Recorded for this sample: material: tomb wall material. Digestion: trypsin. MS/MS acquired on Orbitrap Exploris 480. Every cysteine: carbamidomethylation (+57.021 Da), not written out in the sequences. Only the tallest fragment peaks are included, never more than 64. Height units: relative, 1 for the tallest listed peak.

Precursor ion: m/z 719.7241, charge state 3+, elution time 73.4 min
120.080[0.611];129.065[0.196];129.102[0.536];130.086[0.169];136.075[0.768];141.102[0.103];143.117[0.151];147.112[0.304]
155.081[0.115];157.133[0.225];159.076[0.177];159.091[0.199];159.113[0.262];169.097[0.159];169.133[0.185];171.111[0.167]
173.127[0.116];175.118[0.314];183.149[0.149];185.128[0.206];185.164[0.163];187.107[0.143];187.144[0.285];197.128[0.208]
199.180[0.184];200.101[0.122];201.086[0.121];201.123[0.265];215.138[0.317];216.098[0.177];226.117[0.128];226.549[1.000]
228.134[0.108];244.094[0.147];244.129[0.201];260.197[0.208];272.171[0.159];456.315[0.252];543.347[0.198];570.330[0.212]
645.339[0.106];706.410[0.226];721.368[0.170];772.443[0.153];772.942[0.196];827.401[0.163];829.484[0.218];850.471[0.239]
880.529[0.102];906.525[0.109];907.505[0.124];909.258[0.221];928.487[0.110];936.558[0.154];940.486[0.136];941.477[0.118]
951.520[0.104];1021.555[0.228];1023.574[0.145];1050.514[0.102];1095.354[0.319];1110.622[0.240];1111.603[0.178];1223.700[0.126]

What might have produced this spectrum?
GAENEIGRIPVDSIYSPVLK
Reliability: high
Runners-up: -

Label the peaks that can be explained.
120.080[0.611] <none>;129.065[0.196] <b2>;129.102[0.536] <y1-H2O>;130.086[0.169] <y1-NH3>;136.075[0.768] <Y immonium>;141.102[0.103] <none>;143.117[0.151] <none>;147.112[0.304] <y1>
155.081[0.115] <none>;157.133[0.225] <none>;159.076[0.177] <none>;159.091[0.199] <none>;159.113[0.262] <none>;169.097[0.159] <none>;169.133[0.185] <none>;171.111[0.167] <none>
173.127[0.116] <none>;175.118[0.314] <none>;183.149[0.149] <none>;185.128[0.206] <none>;185.164[0.163] <none>;187.107[0.143] <none>;187.144[0.285] <none>;197.128[0.208] <none>
199.180[0.184] <none>;200.101[0.122] <none>;201.086[0.121] <none>;201.123[0.265] <none>;215.138[0.317] <none>;216.098[0.177] <none>;226.117[0.128] <none>;226.549[1.000] <none>
228.134[0.108] <none>;244.094[0.147] <none>;244.129[0.201] <none>;260.197[0.208] <y2>;272.171[0.159] <none>;456.315[0.252] <y4>;543.347[0.198] <y5>;570.330[0.212] <none>
645.339[0.106] <none>;706.410[0.226] <y6>;721.368[0.170] <none>;772.443[0.153] <y14++>;772.942[0.196] <y14++ iso1>;827.401[0.163] <b8>;829.484[0.218] <none>;850.471[0.239] <none>
880.529[0.102] <none>;906.525[0.109] <y8>;907.505[0.124] <none>;909.258[0.221] <none>;928.487[0.110] <none>;936.558[0.154] <none>;940.486[0.136] <b9>;941.477[0.118] <none>
951.520[0.104] <none>;1021.555[0.228] <y9>;1023.574[0.145] <none>;1050.514[0.102] <none>;1095.354[0.319] <none>;1110.622[0.240] <none>;1111.603[0.178] <none>;1223.700[0.126] <none>